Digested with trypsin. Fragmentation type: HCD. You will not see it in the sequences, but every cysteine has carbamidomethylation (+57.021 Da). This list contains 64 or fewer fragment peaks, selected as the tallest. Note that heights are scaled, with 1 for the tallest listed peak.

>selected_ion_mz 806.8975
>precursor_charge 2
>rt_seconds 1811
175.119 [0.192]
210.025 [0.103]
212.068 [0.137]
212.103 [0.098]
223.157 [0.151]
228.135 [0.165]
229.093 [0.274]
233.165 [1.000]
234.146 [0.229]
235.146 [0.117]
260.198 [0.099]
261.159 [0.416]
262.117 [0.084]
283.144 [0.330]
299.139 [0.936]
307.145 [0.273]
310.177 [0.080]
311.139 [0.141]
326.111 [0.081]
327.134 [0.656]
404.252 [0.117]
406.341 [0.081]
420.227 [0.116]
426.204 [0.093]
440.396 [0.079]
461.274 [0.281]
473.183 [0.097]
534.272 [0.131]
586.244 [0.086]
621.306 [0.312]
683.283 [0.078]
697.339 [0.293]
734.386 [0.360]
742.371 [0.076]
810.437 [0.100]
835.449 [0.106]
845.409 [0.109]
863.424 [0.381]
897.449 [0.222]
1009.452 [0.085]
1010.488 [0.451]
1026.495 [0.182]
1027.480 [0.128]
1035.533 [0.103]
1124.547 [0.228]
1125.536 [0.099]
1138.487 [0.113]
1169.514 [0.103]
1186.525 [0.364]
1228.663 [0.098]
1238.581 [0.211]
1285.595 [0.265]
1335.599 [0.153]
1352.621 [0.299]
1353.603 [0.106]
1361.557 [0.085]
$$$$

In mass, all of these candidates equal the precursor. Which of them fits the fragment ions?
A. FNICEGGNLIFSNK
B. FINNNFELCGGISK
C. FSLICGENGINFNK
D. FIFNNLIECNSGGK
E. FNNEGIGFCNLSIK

The peptide is FINNNFELCGGISK (B).

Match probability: 99%
What each peak is: 228.135 (GGI internal), 233.165 (a2), 234.146 (y2), 261.159 (b2), 404.252 (y4), 461.274 (y5), 621.306 (y6), 734.386 (y7), 845.409 (y8-H2O), 863.424 (y8), 1010.488 (y9), 1124.547 (y10), 1238.581 (y11), 1335.599 (y12-NH3), 1352.621 (y12)